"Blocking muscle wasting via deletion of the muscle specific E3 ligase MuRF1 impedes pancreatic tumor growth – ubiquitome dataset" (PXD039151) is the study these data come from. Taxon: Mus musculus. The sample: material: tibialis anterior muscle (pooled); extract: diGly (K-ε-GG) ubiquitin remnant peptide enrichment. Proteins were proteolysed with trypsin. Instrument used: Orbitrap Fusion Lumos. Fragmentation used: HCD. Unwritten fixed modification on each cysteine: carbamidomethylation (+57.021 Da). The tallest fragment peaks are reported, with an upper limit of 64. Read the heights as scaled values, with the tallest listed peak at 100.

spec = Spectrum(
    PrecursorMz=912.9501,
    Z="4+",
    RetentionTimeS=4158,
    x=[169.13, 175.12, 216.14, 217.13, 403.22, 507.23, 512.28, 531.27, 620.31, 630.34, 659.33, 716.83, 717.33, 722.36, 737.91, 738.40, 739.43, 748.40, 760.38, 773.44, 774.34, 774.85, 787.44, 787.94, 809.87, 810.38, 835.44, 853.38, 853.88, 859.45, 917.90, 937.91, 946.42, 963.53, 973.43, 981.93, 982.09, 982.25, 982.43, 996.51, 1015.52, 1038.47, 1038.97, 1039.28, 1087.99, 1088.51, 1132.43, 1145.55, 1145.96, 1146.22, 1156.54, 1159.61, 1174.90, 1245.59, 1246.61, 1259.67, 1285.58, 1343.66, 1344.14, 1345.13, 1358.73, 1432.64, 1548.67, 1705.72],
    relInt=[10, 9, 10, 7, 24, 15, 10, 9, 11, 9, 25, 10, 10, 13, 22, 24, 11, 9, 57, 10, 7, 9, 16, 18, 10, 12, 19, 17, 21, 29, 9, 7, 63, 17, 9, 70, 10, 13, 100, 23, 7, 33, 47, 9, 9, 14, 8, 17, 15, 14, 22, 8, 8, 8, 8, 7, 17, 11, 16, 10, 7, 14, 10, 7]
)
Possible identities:
- KSPFFDIKPVSIDVIAGESADFECHVTGAQPMR - confident
Modifications: only the fixed ones | Elemental formula: C162H250N42O50S2 | Calculated mass: 3647.7752 Da | Precursor mass error: -1.1 ppm | Share of listed intensity explained: 78% | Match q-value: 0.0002 | Taxon: Mus musculus | Neutral mass: 3647.771 Da
Labelled peaks:
175.12: y1
216.14: b2
403.22: y3
507.23: int(PFFD)
512.28: int(PVSID)
531.27: y4
620.31: int(PFFDI)
659.33: y6
716.83: y12²⁺
717.33: y12²⁺ 13C
722.36: b6
737.91: b13²⁺
738.40: b13²⁺ 13C
748.40: int(PFFDIK)
760.38: y7
774.34: y13²⁺
774.85: y13²⁺ 13C
787.44: b14²⁺
787.94: b14²⁺ 13C
809.87: y14²⁺
835.44: b7
853.38: y15²⁺
853.88: y15²⁺ 13C
859.45: y8
917.90: y16²⁺
937.91: y17-NH3²⁺
946.42: y17²⁺
963.53: b8
981.93: y18²⁺
982.43: y18²⁺ 13C
996.51: y9
1038.47: y19²⁺
1038.97: y19²⁺ 13C
1087.99: y20²⁺
1156.54: y10
1245.59: y23²⁺
1285.58: y11
1343.66: y25²⁺
1432.64: y12
1705.72: y15